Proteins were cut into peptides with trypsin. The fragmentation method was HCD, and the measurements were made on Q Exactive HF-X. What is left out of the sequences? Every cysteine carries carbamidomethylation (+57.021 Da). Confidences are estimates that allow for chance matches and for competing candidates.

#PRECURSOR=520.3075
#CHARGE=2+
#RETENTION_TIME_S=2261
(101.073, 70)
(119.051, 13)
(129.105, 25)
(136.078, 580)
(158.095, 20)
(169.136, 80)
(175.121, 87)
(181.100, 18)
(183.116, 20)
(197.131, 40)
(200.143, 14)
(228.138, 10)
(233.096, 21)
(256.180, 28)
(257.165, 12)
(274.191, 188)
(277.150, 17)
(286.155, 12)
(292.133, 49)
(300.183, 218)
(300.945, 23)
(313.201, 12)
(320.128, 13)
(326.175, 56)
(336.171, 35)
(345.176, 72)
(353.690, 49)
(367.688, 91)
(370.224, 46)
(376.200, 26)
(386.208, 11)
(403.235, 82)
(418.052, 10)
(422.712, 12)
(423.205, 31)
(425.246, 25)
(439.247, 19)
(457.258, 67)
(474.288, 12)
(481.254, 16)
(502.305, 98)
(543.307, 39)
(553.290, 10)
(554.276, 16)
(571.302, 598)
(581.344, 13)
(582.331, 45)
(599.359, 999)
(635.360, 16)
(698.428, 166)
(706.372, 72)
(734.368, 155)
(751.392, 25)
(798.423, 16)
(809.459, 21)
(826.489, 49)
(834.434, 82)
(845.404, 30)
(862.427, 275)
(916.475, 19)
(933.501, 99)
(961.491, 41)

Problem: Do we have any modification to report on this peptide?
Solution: No, none.

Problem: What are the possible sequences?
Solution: KLYPSLYR 95%

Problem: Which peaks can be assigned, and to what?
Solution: imm Y = 136.078, y(1)-NH3 = 158.095, y(1) = 175.121, b(4) = 502.305, y(5) = 635.360, y(6) = 798.423

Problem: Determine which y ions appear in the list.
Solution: y1, y5 and y6.

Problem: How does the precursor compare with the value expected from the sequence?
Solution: That is an error of +13.7 ppm, since the calculated m/z is 520.3004.

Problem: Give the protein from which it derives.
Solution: Glucose-6-phosphate 1-dehydrogenase (zwf, A0AAW8R9P3, Carnobacterium divergens), residues 22 to 29 (shared; other genes: 1).